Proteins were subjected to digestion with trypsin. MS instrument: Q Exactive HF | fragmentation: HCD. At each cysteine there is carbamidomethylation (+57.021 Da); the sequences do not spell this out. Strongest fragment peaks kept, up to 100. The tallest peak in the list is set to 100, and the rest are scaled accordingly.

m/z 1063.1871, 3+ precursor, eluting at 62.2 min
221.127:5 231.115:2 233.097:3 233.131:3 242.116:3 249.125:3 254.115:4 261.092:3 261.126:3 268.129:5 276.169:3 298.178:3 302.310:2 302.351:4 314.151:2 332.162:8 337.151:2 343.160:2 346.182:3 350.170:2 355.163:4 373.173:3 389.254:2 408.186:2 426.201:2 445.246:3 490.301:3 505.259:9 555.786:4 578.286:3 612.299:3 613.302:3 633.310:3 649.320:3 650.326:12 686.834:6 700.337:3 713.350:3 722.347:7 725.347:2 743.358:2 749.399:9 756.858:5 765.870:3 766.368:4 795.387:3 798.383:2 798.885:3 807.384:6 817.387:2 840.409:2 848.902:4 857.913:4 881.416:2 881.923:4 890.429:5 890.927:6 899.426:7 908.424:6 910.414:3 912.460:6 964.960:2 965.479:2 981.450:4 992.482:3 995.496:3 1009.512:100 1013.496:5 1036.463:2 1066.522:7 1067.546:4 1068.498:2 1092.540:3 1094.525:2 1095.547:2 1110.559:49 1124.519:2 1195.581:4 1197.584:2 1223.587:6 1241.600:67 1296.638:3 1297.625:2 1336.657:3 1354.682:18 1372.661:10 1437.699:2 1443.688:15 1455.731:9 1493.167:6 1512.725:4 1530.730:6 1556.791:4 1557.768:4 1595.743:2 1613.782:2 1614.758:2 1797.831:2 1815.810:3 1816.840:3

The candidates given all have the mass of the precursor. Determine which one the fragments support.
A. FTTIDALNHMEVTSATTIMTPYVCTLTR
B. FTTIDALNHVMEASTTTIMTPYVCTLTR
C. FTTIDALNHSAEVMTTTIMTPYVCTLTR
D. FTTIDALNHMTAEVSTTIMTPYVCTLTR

FTTIDALNHVMEASTTTIMTPYVCTLTR (B). Matches among the b and y ions: 22 for A, 25 for B, 22 for C and 19 for D.

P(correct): 99%
Annotated peaks: a2 = 221.127, b2-H2O = 231.115, int(MT) = 233.097, int(PY-CO) = 233.131, b2 = 249.125, int(ME) = 261.092, int(PY) = 261.126, y2 = 276.169, b3-H2O = 332.162, int(TIM) = 346.182, b3 = 350.170, y3 = 389.254, b4-H2O = 445.246, y4 = 490.301, y8(2+) = 505.259, y9(2+) = 555.786, b5 = 578.286, y10-H2O(2+) = 612.299, b11-H2O(2+) = 613.302, y5-NH3 = 633.310, b6 = 649.320, y5 = 650.326, b12(2+) = 686.834, b13-H2O(2+) = 713.350, b13(2+) = 722.347, y6 = 749.399, b14-H2O(2+) = 756.858, b14(2+) = 765.870, b14(2+) 13C = 766.368, b15-H2O(2+) = 807.384, b16-H2O(2+) = 857.913, b17-H2O(2+) = 908.424, y7 = 912.460, b18-H2O(2+) = 964.960, b18-NH3(2+) = 965.479, y8-NH3 = 992.482, b9-H2O = 995.496, y8 = 1009.512, b9 = 1013.496, y9-H2O = 1092.540, b10-NH3 = 1095.547, y9 = 1110.559, y10-H2O = 1223.587, y10 = 1241.600, y23-H2O(2+) = 1296.638, y11-H2O = 1336.657, y11 = 1354.682, b12 = 1372.661, y12-H2O = 1437.699, b13 = 1443.688, y12 = 1455.731, b14-H2O = 1512.725, b14 = 1530.730, y13 = 1556.791, b15-H2O = 1613.782, b15-NH3 = 1614.758, b17-NH3 = 1816.840